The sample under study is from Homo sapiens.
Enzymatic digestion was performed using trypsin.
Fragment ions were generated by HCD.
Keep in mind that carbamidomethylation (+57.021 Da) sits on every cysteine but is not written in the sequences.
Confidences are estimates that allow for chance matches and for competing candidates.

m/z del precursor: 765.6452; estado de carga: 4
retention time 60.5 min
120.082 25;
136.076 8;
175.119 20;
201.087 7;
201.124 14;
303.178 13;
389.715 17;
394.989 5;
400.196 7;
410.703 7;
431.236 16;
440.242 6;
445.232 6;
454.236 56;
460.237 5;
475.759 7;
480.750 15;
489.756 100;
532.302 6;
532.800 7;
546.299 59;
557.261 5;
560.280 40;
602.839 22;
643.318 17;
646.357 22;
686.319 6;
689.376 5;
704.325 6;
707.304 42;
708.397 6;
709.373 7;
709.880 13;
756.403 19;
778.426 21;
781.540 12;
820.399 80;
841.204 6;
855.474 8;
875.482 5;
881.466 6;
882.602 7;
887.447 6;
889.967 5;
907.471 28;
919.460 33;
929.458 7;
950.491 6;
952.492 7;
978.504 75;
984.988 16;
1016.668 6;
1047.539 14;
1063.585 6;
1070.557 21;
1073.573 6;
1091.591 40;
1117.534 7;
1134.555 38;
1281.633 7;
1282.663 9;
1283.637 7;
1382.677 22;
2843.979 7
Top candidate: ERNPPLAEALLSGSLETFSQVLM(ox)EQQR
P(correct): 99%
Also possible: none
Modified residues: oxidation on M23
Chemical formula: C131H215N37O45S
Calculated mass: 3058.5393 Da
Mass error: +4.0 ppm
Intensity explained: 83%
Backbone bonds with an ion: 17 of 26
Identified fragments:
y1: 175.119
y2: 303.178
y3: 431.236
y4: 560.280
y6: 820.399
y6 2+: 410.703
y7: 919.460
y7 2+: 460.237
y8: 1047.539
y9: 1134.555
y10: 1281.633
y11: 1382.677
y17 2+: 984.988
b3: 400.196
b7: 778.426
b7 2+: 389.715
b8: 907.471
b8 2+: 454.236
b9: 978.504
b9 2+: 489.756
b10: 1091.591
b10 2+: 546.299
b11 2+: 602.839
b12 2+: 646.357
b17 2+: 889.967
y5-CH4SO: 643.318
y6-CH4SO: 756.403
y7-CH4SO: 855.474
y9-CH4SO: 1070.557
y9-NH3: 1117.534
b6-H2O: 689.376
b8-H2O 2+: 445.232
b9-H2O 2+: 480.750
b10-H2O: 1073.573
b14-H2O 2+: 709.373
b14-NH3 2+: 709.880
b17-NH3 2+: 881.466
a10: 1063.585
internal-AE: 201.087
internal-LS: 201.124
Imm-F: 120.082